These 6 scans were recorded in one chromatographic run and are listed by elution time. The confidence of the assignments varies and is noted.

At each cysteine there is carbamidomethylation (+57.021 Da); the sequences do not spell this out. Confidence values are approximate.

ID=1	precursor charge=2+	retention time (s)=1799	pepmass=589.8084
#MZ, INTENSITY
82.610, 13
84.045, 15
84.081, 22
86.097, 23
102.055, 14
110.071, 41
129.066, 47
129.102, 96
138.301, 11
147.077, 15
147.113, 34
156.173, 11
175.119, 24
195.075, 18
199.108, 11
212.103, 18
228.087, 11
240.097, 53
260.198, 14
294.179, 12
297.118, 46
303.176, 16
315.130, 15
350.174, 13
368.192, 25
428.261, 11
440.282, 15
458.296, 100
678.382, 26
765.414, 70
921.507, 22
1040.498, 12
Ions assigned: y1+ +K (147.113), y2+ +I (260.198), y4+ +PT (458.296), y6+ +GY (678.382), y7+ +S (765.414), y9+ +GV (921.507), b3+ +EQG (315.130), y1-H2O+ (129.102), y4-H2O+ (440.282), b2-H2O+ (240.097), b3-H2O+ (297.118), a1+ (102.055), int(PT) (199.108), imm. E-H2O (84.045), imm. K-NH3 (84.081), imm. L/I (86.097)
Candidate: EQGVSGYPTIK (strong, 95%)
Calculated mass: 1177.5979 Da
Intensity explained: 66%
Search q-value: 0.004
Source protein: protein disulfide-isomerase (ASPBRDRAFT_58245, A0A1L9U943)

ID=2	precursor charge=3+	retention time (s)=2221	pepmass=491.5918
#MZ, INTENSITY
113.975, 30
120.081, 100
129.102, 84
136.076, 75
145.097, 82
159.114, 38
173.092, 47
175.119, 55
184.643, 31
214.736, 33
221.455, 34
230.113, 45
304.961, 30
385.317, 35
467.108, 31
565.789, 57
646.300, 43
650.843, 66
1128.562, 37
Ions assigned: y1+ +R (175.119), y9++ (565.789), y11++ +GI (650.843), b2+ +TA (173.092), b3+ +G (230.113), a2+ (145.097)
Candidate: TAGIWAANEIDRR (strong, 90%)
Calculated mass: 1471.7532 Da
Intensity explained: 37%
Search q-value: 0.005
Source protein: Short-chain dehydrogenase (ASPBRDRAFT_44594, A0A1L9UFJ6)

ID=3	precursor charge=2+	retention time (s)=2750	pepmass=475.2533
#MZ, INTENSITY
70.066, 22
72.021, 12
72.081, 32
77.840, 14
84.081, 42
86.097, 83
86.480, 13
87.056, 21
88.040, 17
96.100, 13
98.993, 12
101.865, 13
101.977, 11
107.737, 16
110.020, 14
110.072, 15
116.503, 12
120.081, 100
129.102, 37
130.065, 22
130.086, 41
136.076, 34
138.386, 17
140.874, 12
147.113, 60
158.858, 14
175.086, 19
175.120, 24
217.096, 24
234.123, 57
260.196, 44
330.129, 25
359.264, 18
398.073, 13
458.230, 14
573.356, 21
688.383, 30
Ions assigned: y1+ +K (147.113), y2+ +L (260.196), y3+ +V (359.264), y5+ +DV (573.356), y6+ +D (688.383), y1-H2O+ (129.102), y1-NH3+ (130.086), a1+ (87.056), a2+ (234.123), int(DDV) (330.129), imm. V (72.081), imm. K-NH3 (84.081), imm. L/I (86.097), imm. D (88.040), imm. F (120.081)
Candidate: NFDDVVLK (strong, 85%); none of these (very weak, 15%)
Calculated mass: 948.4916 Da
Intensity explained: 64%
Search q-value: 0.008
Source protein: protein disulfide-isomerase (ASPBRDRAFT_58245, A0A1L9U943)

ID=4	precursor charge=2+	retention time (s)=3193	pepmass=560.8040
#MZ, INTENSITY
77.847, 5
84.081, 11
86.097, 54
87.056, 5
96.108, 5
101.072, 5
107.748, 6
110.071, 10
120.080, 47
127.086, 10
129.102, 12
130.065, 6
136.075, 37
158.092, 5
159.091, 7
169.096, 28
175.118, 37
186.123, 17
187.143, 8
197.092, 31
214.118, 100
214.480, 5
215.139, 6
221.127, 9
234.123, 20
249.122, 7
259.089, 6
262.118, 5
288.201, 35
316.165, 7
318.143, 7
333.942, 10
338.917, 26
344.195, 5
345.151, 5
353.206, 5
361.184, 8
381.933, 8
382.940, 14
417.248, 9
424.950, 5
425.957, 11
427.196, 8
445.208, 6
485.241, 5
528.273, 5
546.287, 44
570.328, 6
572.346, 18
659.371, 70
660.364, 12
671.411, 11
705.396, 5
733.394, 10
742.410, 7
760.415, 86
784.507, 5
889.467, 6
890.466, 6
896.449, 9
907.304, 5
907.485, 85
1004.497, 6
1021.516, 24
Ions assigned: -
Candidate: unidentified

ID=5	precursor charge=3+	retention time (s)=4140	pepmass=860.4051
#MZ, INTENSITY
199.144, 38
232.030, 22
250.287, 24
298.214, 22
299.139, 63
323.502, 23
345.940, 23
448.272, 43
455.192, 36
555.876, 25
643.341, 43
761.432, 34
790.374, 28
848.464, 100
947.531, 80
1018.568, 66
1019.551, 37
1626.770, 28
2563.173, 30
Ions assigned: -
Candidate: no confident match

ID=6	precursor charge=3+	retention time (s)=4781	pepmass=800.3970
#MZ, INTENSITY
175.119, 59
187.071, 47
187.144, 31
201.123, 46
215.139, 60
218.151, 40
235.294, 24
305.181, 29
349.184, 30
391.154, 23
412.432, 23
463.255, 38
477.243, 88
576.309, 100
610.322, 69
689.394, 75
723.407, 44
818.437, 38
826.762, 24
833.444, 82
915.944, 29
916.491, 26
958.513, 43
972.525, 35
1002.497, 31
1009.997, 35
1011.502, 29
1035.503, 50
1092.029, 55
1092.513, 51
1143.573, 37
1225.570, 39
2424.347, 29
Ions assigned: -
Candidate: unknown

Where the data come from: Source species: Aspergillus brasiliensis CBS 101740. The sample: strain: CBS 101740; material: conidia; treatment: pulsed light; dose: 1.24 J/cm2. Digestion was done with trypsin. The experiment used Q Exactive HF as its mass spectrometer.